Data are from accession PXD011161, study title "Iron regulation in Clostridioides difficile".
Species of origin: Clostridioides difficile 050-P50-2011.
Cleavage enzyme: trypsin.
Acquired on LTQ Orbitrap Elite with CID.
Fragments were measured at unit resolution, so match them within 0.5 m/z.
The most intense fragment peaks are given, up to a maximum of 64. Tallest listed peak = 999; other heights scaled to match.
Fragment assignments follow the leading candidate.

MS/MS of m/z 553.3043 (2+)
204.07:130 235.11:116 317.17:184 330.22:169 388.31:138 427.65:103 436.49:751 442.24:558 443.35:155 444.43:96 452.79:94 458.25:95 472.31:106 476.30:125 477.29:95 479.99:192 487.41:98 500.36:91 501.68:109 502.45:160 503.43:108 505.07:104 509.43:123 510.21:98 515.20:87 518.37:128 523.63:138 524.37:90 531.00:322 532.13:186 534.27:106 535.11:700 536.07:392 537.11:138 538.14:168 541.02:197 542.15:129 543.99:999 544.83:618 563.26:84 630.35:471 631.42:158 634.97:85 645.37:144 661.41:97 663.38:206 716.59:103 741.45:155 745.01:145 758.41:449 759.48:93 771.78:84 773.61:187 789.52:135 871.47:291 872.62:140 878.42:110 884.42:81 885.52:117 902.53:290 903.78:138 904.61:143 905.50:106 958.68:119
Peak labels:
204.07  y2 +GK
317.17  y3 +L
388.31  y4 +A
630.35  y6 +QN
758.41  y7 +Q
871.47  y8 +L
436.49  y8++
479.99  y9++ +S
235.11  b2 +FS
476.30  b4 +LQ
902.53  b8
330.22  b3-H2O
458.25  b4-H2O
884.42  b8-H2O
543.99  p-H2O++
631.42  y6 isotope
759.48  y7 isotope
872.62  y8 isotope
Top candidate: FSLQQNALGK, 0.99
Calculated monoisotopic mass: 1104.5928 Da
Backbone bonds with an ion: 7 of 9
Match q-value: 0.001
Observed mass: 1104.594 Da
Stretches of unproven order: Q5-N6, G9-K10